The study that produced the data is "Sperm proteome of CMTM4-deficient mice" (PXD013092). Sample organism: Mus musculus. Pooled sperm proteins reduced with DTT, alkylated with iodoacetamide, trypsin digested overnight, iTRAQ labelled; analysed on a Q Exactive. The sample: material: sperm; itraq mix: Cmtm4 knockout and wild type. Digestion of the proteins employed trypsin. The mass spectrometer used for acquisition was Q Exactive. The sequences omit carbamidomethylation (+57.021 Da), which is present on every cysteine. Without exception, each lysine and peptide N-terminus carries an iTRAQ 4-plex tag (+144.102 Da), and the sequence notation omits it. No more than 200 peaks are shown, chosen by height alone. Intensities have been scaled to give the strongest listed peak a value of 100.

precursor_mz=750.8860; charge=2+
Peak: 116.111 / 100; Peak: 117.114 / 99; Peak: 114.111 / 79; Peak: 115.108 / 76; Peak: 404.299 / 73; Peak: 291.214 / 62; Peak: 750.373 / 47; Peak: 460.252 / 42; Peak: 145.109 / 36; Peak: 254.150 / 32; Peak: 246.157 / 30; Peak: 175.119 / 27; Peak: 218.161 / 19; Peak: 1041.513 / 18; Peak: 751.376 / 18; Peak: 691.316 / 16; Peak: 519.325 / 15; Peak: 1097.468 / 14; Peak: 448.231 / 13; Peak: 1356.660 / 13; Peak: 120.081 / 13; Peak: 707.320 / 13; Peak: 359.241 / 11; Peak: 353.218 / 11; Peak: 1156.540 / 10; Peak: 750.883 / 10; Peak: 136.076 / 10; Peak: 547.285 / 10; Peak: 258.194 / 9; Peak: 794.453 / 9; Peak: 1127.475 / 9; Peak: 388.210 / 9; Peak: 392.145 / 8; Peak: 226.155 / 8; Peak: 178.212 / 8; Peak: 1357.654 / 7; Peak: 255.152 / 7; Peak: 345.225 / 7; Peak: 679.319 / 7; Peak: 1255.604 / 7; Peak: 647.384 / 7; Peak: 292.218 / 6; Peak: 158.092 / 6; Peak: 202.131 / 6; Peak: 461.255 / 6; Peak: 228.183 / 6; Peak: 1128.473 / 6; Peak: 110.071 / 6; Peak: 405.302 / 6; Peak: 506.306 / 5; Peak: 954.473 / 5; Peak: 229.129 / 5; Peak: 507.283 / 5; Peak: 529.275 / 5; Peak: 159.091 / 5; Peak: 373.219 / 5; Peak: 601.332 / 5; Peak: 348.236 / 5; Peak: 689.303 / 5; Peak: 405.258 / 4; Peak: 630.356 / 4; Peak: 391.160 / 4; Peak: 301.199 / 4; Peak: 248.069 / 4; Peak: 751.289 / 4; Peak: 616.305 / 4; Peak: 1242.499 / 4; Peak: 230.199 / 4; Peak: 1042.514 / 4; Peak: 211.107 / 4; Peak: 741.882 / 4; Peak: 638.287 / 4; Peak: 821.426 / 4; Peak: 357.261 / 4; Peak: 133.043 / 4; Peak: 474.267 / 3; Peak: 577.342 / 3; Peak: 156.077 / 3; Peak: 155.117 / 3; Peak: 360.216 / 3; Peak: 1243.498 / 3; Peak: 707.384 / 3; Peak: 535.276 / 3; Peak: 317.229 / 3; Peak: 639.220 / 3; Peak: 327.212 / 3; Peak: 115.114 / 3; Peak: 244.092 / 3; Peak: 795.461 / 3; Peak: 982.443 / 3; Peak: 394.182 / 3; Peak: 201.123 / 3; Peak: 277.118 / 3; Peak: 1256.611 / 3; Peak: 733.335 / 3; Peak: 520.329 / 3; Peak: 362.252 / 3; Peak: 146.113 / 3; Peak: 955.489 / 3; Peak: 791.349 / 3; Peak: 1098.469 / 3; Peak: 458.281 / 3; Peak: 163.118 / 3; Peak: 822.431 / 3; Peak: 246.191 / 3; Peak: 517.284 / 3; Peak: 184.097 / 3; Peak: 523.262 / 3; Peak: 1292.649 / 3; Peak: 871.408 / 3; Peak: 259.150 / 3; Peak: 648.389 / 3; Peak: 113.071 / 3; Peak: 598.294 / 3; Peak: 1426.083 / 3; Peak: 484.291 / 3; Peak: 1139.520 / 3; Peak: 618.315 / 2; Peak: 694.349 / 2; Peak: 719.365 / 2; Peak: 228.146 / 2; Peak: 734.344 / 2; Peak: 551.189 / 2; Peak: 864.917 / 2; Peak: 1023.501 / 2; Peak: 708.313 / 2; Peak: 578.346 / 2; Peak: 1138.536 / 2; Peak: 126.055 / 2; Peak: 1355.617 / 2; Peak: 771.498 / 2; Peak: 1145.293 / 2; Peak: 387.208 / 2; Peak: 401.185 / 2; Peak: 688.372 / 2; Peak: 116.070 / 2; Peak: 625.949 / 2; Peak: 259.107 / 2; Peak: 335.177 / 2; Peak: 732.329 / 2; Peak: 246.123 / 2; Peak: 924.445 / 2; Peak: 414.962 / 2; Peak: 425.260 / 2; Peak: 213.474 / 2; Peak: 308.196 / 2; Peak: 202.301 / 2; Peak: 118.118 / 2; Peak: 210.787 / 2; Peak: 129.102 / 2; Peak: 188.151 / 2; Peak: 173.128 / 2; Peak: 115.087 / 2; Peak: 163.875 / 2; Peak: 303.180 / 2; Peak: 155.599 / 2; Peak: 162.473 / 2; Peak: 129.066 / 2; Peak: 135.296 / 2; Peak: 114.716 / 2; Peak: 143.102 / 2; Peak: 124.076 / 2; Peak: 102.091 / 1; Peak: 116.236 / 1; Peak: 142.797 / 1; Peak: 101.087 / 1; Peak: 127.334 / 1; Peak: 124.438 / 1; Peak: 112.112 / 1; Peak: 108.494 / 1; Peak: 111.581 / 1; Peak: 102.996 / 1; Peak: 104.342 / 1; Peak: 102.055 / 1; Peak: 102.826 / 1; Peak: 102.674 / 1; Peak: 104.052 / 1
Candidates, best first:
  TVDSCFQDLK	secure
Modifications: only the fixed ones
Elemental formula: C59[13C]6H105N15[15N]2O21S
Theoretical neutral mass: 1499.7534 Da
Mass error: +2.7 ppm
Share of listed intensity explained: 60%
Bonds covered: 9 of 9
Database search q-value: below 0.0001
Protein match: Leucine zipper transcription factor-like protein 1 (Lztfl1, Q9JHQ5)
Position in protein: 31-40
Protein's organism: Mus musculus
Measured neutral mass: 1499.757 Da
Peak annotations:
114.11  tag reporter
115.11  tag reporter
115.11  tag reporter
116.11  tag reporter
117.11  tag reporter
118.12  tag reporter isotope
120.08  Imm-F
133.04  Imm-C(cam)
145.11  tag ion
146.11  tag ion isotope
218.16  a1+
244.09  internal QD
246.16  b1+
248.07  internal SC
291.21  y1+
292.22  y1+ isotope
317.23  a2+
327.21  b2-H2O+
345.23  b2+
391.16  internal FQD
404.30  y2+
405.30  y2+ isotope
460.25  b3+
461.26  b3+ isotope
519.33  y3+
520.33  y3+ isotope
529.28  b4-H2O+
547.29  b4+
551.19  internal CFQD
630.36  y4-NH3+
647.38  y4+
648.39  y4+ isotope
679.32  a5+
689.30  b5-H2O+
707.32  b5+
741.88  prec-H2O++
750.88  prec++
794.45  y5+
795.46  y5+ isotope
982.44  b7+
1023.50  y7-H2O+
1041.51  y7+
1042.51  y7+ isotope
1097.47  b8+
1098.47  b8+ isotope
1138.54  y8-H2O+
1139.52  y8-NH3+
1156.54  y8+
1255.60  y9+
1256.61  y9+ isotope